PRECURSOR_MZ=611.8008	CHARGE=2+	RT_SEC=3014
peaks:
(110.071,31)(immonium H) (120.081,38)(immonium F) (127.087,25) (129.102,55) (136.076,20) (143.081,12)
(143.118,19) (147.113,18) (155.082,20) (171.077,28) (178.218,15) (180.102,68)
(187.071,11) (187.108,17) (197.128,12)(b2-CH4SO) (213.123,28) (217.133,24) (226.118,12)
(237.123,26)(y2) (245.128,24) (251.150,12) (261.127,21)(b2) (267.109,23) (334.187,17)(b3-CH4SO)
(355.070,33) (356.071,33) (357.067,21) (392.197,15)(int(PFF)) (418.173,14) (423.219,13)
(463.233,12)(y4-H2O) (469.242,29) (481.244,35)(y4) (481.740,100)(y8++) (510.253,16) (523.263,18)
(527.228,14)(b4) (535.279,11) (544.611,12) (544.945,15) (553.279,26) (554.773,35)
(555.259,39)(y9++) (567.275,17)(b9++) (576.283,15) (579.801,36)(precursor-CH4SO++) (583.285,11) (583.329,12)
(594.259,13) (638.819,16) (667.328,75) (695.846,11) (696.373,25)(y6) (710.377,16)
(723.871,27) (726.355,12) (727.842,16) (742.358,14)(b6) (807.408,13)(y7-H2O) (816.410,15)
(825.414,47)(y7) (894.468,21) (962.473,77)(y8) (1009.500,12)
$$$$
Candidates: {"IM(ox)HESKPFFA": "99%"}
PTMs: oxidation on M2; Intensity explained: 37%; Protein: Carbamoyl-phosphate synthase [ammonia], mitochondrial (CPS1, P31327); Position in protein: 364-373; Species: Homo sapiens; Measured neutral mass: 1221.587 Da; Residues whose order the peaks leave open: S5-K6, P7-F8

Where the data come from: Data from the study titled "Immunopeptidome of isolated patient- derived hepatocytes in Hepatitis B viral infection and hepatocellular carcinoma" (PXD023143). Species of origin: Homo sapiens. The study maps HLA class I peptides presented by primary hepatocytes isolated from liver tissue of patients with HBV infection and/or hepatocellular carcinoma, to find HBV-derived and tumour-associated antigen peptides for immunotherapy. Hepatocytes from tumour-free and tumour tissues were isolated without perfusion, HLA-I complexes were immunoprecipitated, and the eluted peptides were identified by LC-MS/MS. The workflow contained no protease digestion step. Instrument and fragmentation method: Orbitrap Fusion Lumos, HCD.